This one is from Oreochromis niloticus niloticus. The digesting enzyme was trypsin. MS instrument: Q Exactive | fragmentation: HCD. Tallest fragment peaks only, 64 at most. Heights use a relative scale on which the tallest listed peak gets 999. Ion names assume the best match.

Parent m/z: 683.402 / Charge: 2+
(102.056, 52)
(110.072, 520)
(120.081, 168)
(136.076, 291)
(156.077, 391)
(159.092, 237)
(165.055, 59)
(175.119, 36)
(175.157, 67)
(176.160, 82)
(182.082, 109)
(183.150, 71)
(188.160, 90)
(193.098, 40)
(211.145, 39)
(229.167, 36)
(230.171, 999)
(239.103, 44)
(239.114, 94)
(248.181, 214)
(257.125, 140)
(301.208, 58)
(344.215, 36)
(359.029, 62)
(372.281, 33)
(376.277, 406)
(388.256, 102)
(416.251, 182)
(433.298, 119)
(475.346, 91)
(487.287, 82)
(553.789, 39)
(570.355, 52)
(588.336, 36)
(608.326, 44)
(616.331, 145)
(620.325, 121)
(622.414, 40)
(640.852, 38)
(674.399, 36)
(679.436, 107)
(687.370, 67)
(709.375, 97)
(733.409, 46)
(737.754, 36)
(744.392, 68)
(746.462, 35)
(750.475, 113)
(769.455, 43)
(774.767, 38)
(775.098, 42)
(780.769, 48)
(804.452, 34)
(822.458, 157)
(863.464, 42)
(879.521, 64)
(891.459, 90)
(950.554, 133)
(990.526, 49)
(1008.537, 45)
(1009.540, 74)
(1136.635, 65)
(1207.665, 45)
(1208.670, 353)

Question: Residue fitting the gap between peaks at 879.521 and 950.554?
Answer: Gap 71.033: alanine (A), residue mass 71.037.

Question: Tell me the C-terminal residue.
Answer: Lysine, symbol K.

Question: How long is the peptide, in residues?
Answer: 8 residues long.

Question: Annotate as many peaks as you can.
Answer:
  376.277 y1
  475.346 y2
  622.414 y3
  679.436 y4
  750.475 y5
  879.521 y6
  950.554 y7
  416.251 b1
  487.287 b2
  616.331 b3
  687.370 b4
  744.392 b5
  891.459 b6
  990.526 b7
  388.256 a1
  588.336 a3
  863.464 a6
  674.399 prec-H2O(2+)
  102.056 E immonium
  120.081 F immonium
  159.092 W immonium
  230.171 whole tag

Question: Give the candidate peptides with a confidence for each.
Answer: [+229.1629]-WAEAGFVK[+229.1629]
Reliability: 99%